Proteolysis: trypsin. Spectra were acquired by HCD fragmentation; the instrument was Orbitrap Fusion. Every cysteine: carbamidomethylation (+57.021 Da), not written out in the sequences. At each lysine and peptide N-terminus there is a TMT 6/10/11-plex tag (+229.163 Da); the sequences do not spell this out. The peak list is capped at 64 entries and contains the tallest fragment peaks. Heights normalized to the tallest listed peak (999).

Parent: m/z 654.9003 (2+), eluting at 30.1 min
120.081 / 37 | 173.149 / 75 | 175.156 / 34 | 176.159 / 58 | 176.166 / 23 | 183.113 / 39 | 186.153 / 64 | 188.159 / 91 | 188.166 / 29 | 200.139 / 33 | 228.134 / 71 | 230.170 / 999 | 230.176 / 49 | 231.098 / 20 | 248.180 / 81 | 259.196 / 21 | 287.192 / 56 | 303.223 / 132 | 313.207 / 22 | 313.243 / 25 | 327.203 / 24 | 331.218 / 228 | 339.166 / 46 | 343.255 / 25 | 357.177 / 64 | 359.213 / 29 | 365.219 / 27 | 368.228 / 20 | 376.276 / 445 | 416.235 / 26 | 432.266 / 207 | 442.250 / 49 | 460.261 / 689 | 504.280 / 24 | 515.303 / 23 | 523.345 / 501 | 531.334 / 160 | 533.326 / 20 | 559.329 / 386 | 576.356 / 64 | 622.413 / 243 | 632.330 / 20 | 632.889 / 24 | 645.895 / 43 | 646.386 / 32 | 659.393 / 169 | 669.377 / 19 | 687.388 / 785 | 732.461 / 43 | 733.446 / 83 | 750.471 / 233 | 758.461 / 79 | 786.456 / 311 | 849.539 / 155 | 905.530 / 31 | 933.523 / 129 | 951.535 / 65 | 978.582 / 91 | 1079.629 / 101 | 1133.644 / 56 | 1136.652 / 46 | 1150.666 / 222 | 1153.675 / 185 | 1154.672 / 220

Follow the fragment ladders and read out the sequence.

The uncharged mass of the precursor at m/z 654.9003 (2+) is 1307.786 Da.

Beginning at water plus a proton (19.018), read the y ions from the C-terminus:
y1 376.276: +357.258 = K(+229.16)
y2 523.345: +147.069 = F
y3 622.413: +99.068 = V
y4 750.471: +128.058 = Q
y5 849.539: +99.068 = V
y6 978.582: +129.043 = E
Step from the final y ion to the whole peptide (MH+): 330.21 = T with the terminal +229.16

b ions, from the N-terminus, starting at a proton (1.007):
b1 331.218: +330.211 = T with the terminal +229.16
b2 460.261: +129.043 = E
b3 559.329: +99.068 = V
b4 687.388: +128.059 = Q
b5 786.456: +99.068 = V
b6 933.523: +147.067 = F
Between the last b ion and the whole peptide (MH+ - H2O): 357.26 = K(+229.16)

This spectrum was matched to TEVQVFK, which has a computed mass of 1307.785 Da.

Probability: 99%
Peak identities:
immonium F 120.081
int(VQ-CO) 200.139
int(VQ) 228.134
intact tag 230.170
a1 303.223
int(VQV) 327.203
b1 331.218
int(EVQ-H2O) 339.166
int(EVQ) 357.177
y1 376.276
a2 432.266
b2-H2O 442.250
b2 460.261
y2 523.345
a3 531.334
b3 559.329
y3 622.413
prec-H2O^2+ 645.895
prec-NH3^2+ 646.386
a4 659.393
b4-H2O 669.377
b4 687.388
y4-H2O 732.461
y4-NH3 733.446
y4 750.471
a5 758.461
b5 786.456
y5 849.539
a6 905.530
b6 933.523
y6 978.582